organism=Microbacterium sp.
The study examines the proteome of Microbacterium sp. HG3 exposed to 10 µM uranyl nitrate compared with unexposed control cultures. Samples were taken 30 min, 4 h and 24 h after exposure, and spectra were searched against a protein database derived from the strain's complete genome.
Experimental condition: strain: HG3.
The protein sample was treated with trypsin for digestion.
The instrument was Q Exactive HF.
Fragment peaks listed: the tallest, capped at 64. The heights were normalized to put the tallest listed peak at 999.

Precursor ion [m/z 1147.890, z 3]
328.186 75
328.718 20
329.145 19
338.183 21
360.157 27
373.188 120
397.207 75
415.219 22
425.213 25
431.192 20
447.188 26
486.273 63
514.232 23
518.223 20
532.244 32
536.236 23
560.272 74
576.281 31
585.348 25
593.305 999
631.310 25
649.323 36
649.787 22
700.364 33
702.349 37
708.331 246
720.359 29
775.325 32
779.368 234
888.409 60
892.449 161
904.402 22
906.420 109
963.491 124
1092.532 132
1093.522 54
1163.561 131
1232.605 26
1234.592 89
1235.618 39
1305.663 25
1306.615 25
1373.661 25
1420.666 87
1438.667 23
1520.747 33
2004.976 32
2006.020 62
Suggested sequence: DVISYAAGEPDFATPQFIVDAAAEALADPASYR, 0.99
Molecular formula: C155H229N37O52
Calculated monoisotopic mass: 3440.6412 Da
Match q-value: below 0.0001
Order not shown by the fragments: D1-I3, Y5-A6, G8-E9, P10-V19, D20-A21, P29-A30, Y32-R33
Peak labels:
593.305: y(5)
708.331: y(6)
779.368: y(7)
892.449: y(8)
1092.532: y(10)
1163.561: y(11)
963.491: y(9)
373.188: int(PQF)
906.420: b(9)
1234.592: y(12)
1420.666: y(14)
328.186: b(3)
397.207: b(4)-H2O
560.272: b(5)-H2O
486.273: int(PQFI)
888.409: b(9)-H2O
702.349: b(7)-H2O
649.323: b(6)
700.364: int(PQFIVD)
532.244: int(PDFAT)
576.281: y(5)-NH3
720.359: b(7)
360.157: int(PDF)
631.310: b(6)-H2O
425.213: y(3)
415.219: b(4)
338.183: y(2)
431.192: int(PDFA)
329.145: int(AAGE)